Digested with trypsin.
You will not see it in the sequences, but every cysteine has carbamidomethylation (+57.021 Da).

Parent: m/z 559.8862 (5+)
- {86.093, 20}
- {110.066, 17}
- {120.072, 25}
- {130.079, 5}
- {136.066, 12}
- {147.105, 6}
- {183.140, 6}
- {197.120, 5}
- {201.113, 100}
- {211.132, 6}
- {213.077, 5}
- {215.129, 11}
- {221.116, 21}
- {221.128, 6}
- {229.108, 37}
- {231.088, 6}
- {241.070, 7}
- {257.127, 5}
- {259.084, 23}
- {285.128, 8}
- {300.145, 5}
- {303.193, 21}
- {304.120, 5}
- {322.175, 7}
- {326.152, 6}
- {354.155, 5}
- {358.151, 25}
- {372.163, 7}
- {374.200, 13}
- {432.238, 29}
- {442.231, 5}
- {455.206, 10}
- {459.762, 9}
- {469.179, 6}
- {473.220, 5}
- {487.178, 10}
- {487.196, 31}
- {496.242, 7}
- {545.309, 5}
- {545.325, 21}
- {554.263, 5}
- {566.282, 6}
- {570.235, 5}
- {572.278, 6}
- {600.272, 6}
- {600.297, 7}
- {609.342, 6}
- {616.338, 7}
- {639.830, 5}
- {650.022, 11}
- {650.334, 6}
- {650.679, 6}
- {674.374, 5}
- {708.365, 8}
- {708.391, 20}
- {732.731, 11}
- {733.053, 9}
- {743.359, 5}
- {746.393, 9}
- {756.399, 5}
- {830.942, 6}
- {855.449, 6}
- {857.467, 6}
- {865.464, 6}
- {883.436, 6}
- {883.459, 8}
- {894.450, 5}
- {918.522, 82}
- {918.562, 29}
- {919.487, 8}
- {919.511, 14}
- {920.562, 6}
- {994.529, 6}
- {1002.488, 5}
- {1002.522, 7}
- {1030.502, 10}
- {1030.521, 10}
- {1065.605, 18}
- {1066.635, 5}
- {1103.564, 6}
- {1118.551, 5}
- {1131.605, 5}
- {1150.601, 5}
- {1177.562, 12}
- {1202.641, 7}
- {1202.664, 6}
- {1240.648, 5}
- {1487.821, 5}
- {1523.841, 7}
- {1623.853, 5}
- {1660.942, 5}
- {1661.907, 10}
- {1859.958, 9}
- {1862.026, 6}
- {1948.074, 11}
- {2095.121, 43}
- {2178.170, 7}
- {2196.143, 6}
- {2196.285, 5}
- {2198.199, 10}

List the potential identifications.
N[+0.9840]LEEITFSSLHALHHFPLYIEGVK (confidence 90%)

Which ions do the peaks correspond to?
y4 = 432.238; y8++ = 459.762; b4 = 487.196; y5 = 545.325; b5 = 600.297; internal-PLYIE = 616.338; y17+++ = 650.022; y6 = 708.391; y19+++ = 732.731; y14++ = 830.942; y8 = 918.522; y9 = 1065.605; y10 = 1202.664; y13 = 1523.841; y17 = 1948.074; y18 = 2095.121; y19-H2O = 2178.170; y19 = 2196.143

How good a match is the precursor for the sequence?
Against the calculated m/z of 559.8939, the error is -13.7 ppm.

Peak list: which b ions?
b4 and b5.